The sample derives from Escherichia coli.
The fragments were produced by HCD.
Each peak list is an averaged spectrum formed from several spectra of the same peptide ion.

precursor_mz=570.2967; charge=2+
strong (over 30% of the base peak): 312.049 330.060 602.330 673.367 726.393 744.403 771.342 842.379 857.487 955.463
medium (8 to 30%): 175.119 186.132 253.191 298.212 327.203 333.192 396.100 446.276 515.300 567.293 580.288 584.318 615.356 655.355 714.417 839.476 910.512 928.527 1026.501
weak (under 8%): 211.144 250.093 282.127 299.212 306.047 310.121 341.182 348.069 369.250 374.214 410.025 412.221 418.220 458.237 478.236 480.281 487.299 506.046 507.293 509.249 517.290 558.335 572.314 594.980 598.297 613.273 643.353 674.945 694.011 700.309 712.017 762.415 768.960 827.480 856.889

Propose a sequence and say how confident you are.
LAIAASS[Phospho]LWK, probability 95%

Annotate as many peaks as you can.
- 842.379: y7
- 744.403: y7-H3PO4
- 771.342: y6
- 673.367: y6-H3PO4
- 857.487: y8-H3PO4
- 955.463: y8
- 602.330: y5-H3PO4
- 333.192: y2
- 298.212: b3
- 1026.501: y9
- 446.276: y3
- 928.527: y9-H3PO4
- 515.300: y4-H3PO4
- 327.203: internal AIAA
- 700.309: y5
- 613.273: y4
- 299.212: b3 M+1
- 369.250: b4
- 478.236: y8 2+

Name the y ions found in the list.
y2, y3, y4, y5, y6, y7, y8 and y9.

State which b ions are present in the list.
b3 and b4.

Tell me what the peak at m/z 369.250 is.
m/z: 369.250 | Ion: b4 | Description: the first 4 residues (LAIA), charge 1+

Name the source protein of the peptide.
Periplasmic oligopeptide-binding protein OppA (oppA, P23843), residues 400 to 409.